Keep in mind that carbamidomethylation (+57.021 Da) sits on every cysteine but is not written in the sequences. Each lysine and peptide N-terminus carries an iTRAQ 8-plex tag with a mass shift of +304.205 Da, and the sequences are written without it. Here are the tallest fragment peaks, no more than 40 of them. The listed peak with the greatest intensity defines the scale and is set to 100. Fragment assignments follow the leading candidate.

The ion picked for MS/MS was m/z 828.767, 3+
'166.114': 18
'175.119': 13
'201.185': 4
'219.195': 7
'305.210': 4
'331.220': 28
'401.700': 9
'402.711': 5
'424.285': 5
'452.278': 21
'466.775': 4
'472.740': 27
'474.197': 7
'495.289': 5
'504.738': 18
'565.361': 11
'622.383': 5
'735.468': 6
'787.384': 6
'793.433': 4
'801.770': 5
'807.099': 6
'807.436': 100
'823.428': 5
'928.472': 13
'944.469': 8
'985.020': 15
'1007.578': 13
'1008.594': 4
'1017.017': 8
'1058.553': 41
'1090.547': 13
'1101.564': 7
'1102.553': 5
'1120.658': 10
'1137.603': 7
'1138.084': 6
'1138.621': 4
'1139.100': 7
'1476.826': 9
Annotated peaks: y1+ +R 175.119, y2+ +R 331.220, y2++ 166.114, y6++ 402.711, y8++ +GM[Oxidation] 504.738, y18++ 1017.017, b1+ +F 452.278, b2+ +L 565.361, b3+ +G 622.383, b4+ +L 735.468, b7+ +NTG 1007.578, b8+ +L 1120.658, b11+ +IQD 1476.826, y6-NH3+ 787.384, y8-CH4SO+ 944.469, y8-CH4SO++ 472.740, a1+ 424.285, precursor-CH4SO+++ 807.436, PNFD internal 474.197, whole tag 305.210
Peptide: FLGLNTGLIQDGM[Oxidation]PNFDRR, 0.99
Monoisotopic mass: 2483.2898 Da
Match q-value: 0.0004
Protein match: Protein translocase subunit SecA (secA, A0T0G5)
Protein positions: 143-161
Species: Phaeodactylum tricornutum
Observed mass: 2483.279 Da
Order not shown by the fragments: N5-G7, I9-D11, G12-M13, P14-D17

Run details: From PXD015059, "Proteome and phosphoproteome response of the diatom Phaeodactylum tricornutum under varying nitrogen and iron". Species sampled: Phaeodactylum tricornutum. Digest: trypsin. Instrument: LTQ Orbitrap Velos.